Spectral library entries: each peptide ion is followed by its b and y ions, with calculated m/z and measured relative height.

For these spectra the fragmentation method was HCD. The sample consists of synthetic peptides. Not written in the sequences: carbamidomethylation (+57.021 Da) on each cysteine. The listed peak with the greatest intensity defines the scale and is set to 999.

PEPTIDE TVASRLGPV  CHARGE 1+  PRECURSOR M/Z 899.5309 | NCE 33
201.123 290 b2
215.139 460 y2
272.160 450 y3
359.193 50 b4
385.245 150 y4
515.294 999 b5
541.346 70 y5
628.378 300 y6
685.399 280 b7
782.452 80 b8

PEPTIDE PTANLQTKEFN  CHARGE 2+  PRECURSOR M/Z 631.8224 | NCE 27
133.061 553 y1
199.108 731 b2
270.145 268 b3
280.129 518 y2
384.188 606 b4
492.261 785 b9++
497.272 392 b5
537.267 321 y4
565.796 892 b10++
583.296 143 y10++
625.330 285 b6
638.314 767 y5
726.378 161 b7
766.373 696 y6
854.473 161 b8
879.457 375 y7
983.516 535 b9
993.500 518 y8
1064.537 999 y9
1130.584 428 b10
1165.585 714 y10

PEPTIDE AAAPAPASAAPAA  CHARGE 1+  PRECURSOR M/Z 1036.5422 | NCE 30
214.119 140 b3
258.145 470 y3
311.171 579 b4
329.182 200 y4
382.208 559 b5
550.298 250 b7
637.330 999 b8
655.341 829 y8
708.367 969 b9
779.405 679 b10
823.431 360 y10
894.468 190 y11

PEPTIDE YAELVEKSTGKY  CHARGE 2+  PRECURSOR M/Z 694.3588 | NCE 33
182.081 80 y1
235.108 999 b2
310.176 110 y2
364.150 869 b3
367.198 80 y3
456.245 30 y8++
468.245 100 y4
477.234 240 b4
512.787 100 y9++
555.277 240 y5
576.303 60 b5
577.309 150 y10++
603.822 30 b11++
612.827 220 y11++
683.372 270 y6
705.345 30 b6
812.415 500 y7
911.483 539 y8
920.472 30 b8
1021.520 10 b9
1024.567 290 y9
1078.542 20 b10
1153.610 250 y10
1206.636 20 b11
1224.647 110 y11

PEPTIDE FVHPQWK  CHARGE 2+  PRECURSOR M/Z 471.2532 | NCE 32
147.113 130 y1
247.144 60 b2
279.655 30 y4++
333.192 410 y2
348.185 679 y5++
384.203 460 b3
397.719 50 y6++
461.251 120 y3
558.303 999 y4
609.314 80 b5
695.362 200 y5
794.431 10 y6
795.394 30 b6

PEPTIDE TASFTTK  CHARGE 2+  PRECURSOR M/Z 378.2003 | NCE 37
147.113 969 y1
173.092 549 b2
248.160 999 y2
349.208 789 y3
407.193 40 b4
496.277 160 y4
583.309 430 y5
654.346 110 y6

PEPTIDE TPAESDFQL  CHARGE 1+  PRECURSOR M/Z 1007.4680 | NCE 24
199.108 40 b2
260.160 70 y2
270.145 50 b3
399.187 250 b4
407.229 40 y3
486.219 190 b5
601.246 539 b6
609.288 80 y5
738.330 130 y6
748.315 709 b7
809.368 90 y7
876.373 999 b8
906.420 120 y8

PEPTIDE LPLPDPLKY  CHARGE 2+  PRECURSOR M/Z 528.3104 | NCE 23
182.081 160 y1
211.144 440 b2
310.176 130 y2
324.228 400 b3
366.700 50 y6++
423.242 230 y7++
437.773 90 b8++
471.768 929 y8++
520.313 509 y4
536.308 490 b5
633.361 40 b6
635.340 20 y5
732.393 999 y6
746.445 500 b7
845.477 360 y7
874.540 200 b8
942.529 180 y8

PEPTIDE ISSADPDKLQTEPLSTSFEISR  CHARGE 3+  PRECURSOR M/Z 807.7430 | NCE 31
175.119 80 y1
201.123 230 b2
262.151 60 y2
288.155 20 b3
359.193 20 b4
375.235 100 y3
474.219 130 b5
504.278 90 y4
528.272 10 b10++
568.801 180 y10++
571.272 20 b6
578.796 20 b11++
651.346 150 y5
686.299 10 b7
738.378 220 y6
814.394 70 b8
839.426 280 y7
842.425 20 b16++
868.465 50 y15++
926.458 729 y8
927.478 420 b9
974.505 160 y17++
1032.018 30 y18++
1039.542 210 y9
1055.537 90 b10
1067.537 30 y19++
1111.053 70 y20++
1136.595 999 y10
1154.569 100 y21++
1156.584 30 b11
1265.637 90 y11
1285.627 140 b12
1366.685 120 y12
1494.743 50 y13
1495.764 60 b14
1607.828 30 y14

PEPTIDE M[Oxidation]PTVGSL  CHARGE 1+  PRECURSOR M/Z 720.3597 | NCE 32
132.102 100 y1
219.134 250 y2
245.095 999 b2
276.155 110 y3
346.143 400 b3
375.224 100 y4
445.212 170 b4
476.271 60 y5
502.233 90 b5
573.324 210 y6
589.265 100 b6

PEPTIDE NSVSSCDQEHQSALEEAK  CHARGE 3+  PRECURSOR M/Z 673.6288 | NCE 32
147.113 190 y1
202.082 390 b2
218.150 360 y2
301.151 320 b3
347.193 140 y3
388.183 20 b4
476.235 130 y4
506.757 40 y9++
589.319 90 y5
635.307 50 y11++
660.356 80 y6
692.821 120 y12++
747.388 210 y7
772.836 170 y13++
816.352 260 y14++
836.847 10 b15++
859.868 999 y15++
875.447 130 y8
909.402 80 y16++
952.918 30 y17++
1012.506 220 y9
1141.548 60 y10
1269.607 30 y11
1384.634 30 y12